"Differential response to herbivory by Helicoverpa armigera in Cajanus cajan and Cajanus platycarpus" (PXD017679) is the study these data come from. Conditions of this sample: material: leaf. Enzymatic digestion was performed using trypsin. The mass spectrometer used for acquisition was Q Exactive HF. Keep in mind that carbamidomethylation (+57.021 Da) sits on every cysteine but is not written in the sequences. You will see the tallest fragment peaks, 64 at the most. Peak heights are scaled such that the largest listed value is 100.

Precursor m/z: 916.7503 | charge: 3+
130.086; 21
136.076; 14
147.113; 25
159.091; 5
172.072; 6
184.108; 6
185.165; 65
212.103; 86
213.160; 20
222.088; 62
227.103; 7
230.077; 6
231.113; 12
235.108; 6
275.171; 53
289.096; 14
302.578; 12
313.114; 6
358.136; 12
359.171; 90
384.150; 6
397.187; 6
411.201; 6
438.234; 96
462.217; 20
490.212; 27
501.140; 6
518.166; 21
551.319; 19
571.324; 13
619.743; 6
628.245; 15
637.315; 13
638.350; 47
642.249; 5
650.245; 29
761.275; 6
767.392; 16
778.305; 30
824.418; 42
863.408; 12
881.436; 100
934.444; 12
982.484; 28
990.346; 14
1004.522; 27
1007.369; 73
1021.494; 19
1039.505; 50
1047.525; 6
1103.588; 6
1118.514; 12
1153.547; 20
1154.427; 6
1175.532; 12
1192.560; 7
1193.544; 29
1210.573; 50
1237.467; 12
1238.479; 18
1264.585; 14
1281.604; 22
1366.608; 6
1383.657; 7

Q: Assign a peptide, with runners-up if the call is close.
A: VIPNFMCQGGDFTAGNGTGGESIYGAK
ID confidence: near certain

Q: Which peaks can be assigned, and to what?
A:
mz,ion
147.113,y1
275.171,y3
438.234,y4
551.319,y5
638.350,y6
767.392,y7
824.418,y8
881.436,y9
982.484,y10
1039.505,y11
1153.547,y12
1210.573,y13
1281.604,y14
213.160,b2
571.324,b5
130.086,y1-NH3
1021.494,y11-H2O
1192.560,y13-H2O
1193.544,y13-NH3
1264.585,y14-NH3
185.165,a2
172.072,int. GN
184.108,int. PN-CO
212.103,int. PN
230.077,int. GGD
289.096,int. CQ
358.136,int. QGGD
359.171,int. PNF
490.212,int. PNFM
650.245,int. PNFMC
778.305,int. PNFMCQ
136.076,imm(Y)

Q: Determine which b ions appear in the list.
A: b2 and b5.

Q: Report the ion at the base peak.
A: The peak at m/z 881.436 belongs to y9, i.e. the last 9 residues (GGESIYGAK), charge 1+.

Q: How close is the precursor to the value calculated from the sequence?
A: The expected m/z is 916.7513, making the error -1.0 ppm.